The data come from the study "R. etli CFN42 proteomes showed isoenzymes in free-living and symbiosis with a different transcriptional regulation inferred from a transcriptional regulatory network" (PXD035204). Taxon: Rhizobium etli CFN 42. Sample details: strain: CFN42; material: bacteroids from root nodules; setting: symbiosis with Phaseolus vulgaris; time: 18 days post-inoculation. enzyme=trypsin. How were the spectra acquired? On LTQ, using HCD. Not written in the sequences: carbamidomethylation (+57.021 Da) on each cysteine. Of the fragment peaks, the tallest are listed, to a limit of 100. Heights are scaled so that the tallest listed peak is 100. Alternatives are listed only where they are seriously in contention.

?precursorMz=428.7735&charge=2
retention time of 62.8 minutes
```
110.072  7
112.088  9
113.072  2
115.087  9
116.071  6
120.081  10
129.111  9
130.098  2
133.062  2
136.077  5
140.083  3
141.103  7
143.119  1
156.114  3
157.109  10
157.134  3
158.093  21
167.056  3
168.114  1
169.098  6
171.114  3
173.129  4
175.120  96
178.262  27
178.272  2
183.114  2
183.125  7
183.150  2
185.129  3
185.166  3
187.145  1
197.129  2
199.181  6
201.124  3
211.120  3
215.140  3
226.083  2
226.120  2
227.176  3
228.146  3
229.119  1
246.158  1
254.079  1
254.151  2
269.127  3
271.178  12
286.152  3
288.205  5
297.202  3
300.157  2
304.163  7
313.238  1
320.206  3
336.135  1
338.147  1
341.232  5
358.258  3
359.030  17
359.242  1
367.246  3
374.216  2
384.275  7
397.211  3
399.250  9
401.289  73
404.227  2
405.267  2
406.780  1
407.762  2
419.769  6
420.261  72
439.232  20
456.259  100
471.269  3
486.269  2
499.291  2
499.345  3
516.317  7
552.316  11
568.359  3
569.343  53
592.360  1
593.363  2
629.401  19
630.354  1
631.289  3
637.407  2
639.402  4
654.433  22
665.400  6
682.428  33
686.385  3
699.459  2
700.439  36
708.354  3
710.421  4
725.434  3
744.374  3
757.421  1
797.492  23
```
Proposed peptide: RALDLLR, secure, 99%
Molecular formula: C37H69N13O10
Calculated mass: 855.5290 Da
Error: +4.0 ppm
Cleavages seen: 6 of 6
Order not shown by the fragments: none
Interpreted peaks:
ion	m/z
immonium R-NH3	112.088
y1-H2O+	157.109
int(AL-CO)	157.134
y1-NH3+	158.093
y1+	175.120
int(AL)	185.129
int(LL-CO)	199.181
int(LD-CO)	201.124
b2-NH3+	211.120
int(LL)	227.176
b2+	228.146
int(LD)	229.119
y2-NH3+	271.178
y2+	288.205
int(ALD)	300.157
a3+	313.238
b3+	341.232
y3+	401.289
p-H2O++	419.769
p-NH3++	420.261
b4-NH3+	439.232
b4+	456.259
y4-NH3+	499.291
y4+	516.317
b5-NH3+	552.316
b5+	569.343
y5+	629.401
a6+	654.433
b6-NH3+	665.400
b6+	682.428
y6+	700.439